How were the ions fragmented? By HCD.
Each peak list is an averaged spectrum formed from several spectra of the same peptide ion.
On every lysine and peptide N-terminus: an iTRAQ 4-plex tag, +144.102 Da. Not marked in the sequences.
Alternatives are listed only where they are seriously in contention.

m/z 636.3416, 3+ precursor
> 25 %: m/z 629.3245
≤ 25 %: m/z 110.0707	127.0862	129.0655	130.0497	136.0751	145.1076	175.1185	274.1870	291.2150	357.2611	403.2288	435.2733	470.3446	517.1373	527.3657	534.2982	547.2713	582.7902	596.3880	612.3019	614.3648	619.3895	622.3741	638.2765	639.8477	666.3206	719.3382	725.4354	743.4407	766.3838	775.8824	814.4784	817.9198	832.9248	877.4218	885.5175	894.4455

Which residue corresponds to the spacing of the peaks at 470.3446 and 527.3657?
The peaks are 57.0211 apart, matching glycine (G) with residue mass 57.0215.

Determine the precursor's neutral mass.
1906.003 Da, i.e. (m/z − 1.00728) × 3.

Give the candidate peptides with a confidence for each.
* VILGSEAAQQHPEEVR: 99%

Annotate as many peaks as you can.
175.1185,y1
274.1870,y2
403.2288,y3
629.3245,y5
766.3838,y6
894.4455,y7
547.2713,y9^2+
582.7902,y10^2+
719.3382,y13^2+
775.8824,y14^2+
357.2611,b2
470.3446,b3
527.3657,b4
743.4407,b6
814.4784,b7
885.5175,b8
639.8477,b11^2+
612.3019,y5-NH3
877.4218,y7-NH3
596.3880,b5-H2O
725.4354,b6-H2O
110.0707,H immonium
145.1076,tag ion